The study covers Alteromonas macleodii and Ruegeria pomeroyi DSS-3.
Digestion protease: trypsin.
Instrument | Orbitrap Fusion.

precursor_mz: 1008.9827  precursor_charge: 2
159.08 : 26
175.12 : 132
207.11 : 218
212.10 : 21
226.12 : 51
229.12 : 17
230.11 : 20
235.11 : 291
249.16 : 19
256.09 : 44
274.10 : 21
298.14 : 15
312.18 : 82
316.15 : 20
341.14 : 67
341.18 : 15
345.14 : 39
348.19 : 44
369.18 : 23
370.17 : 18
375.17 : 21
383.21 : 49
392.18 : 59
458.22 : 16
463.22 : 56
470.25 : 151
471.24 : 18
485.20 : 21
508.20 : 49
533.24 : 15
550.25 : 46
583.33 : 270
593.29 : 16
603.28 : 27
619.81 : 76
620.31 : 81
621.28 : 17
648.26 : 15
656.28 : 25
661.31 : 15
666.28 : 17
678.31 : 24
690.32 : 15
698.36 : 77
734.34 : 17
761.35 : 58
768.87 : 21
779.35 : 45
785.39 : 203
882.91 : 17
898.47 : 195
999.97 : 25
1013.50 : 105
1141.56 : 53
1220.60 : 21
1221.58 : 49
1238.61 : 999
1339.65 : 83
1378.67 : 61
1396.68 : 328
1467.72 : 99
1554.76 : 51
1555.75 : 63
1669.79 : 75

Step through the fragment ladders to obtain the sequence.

The precursor has m/z 1008.9827 and charge 2+, which gives a neutral mass of 2015.951 Da.

y series | from C-terminus | start H2O + H+ (19.018):
y1 175.12: +156.10 = R
y2 312.18: +137.06 = H
y3 383.21: +71.03 = A
y4 470.25: +87.04 = S
y5 583.33: +113.08 = L/I
y6 698.36: +115.03 = D
y7 785.39: +87.03 = S
y8 898.47: +113.08 = L/I
y9 1013.50: +115.03 = D
y10 1141.56: +128.06 = Q
y11 1238.61: +97.05 = P
y12 1339.65: +101.04 = T
y13 1396.68: +57.03 = G
y14 1467.72: +71.04 = A
y15 1554.76: +87.04 = S
y16 1669.79: +115.03 = D
From the last y ion to the whole peptide (MH+): 347.17 = an open gap

b series, read from the N-terminus, beginning at a proton (1.007):
b2 235.11: +234.10 = tentatively A + Y, or F + S, or H + P, order unknown
b3 348.19: +113.08 = L/I
b4 463.22: +115.03 = D
b5 550.25: +87.03 = S
b6 621.28: +71.03 = A
b7 678.31: +57.03 = G
b8 779.35: +101.04 = T

What the steps support is [234.10 Da]LDSAGTPQDLSDLSAHR; they leave the rest open. L stands for leucine or isoleucine, which have the same mass.

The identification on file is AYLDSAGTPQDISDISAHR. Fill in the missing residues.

AY weighs 234.100, for the gap of 234.10.
The whole peptide comes to 2015.955 Da, against 2015.951 measured.

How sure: 99%
Labelled peaks: 159.08 is int SA; 175.12 is y1; 207.11 is a2; 212.10 is int AGT-H2O; 226.12 is int PQ; 229.12 is int LD; 230.11 is int AGT; 235.11 is b2; 256.09 is int DSA-H2O; 274.10 is int DSA; 298.14 is int LDS-H2O; 312.18 is y2; 316.15 is int LDS; 341.14 is int PQD; 348.19 is b3; 383.21 is y3; 392.18 is int YLD; 463.22 is b4; 470.25 is y4; 550.25 is b5; 583.33 is y5; 603.28 is b6-H2O; 619.81 is y11^2; 620.31 is y11^2 13C; 621.28 is b6; 656.28 is int PQDISD; 678.31 is b7; 698.36 is y6; 761.35 is b8-H2O; 768.87 is y15-H2O^2; 779.35 is b8; 785.39 is y7; 898.47 is y8; 999.97 is prec-H2O^2; 1013.50 is y9; 1141.56 is y10; 1220.60 is y11-H2O; 1221.58 is y11-NH3; 1238.61 is y11; 1339.65 is y12; 1378.67 is y13-H2O; 1396.68 is y13; 1467.72 is y14; 1554.76 is y15; 1555.75 is y15 13C; 1669.79 is y16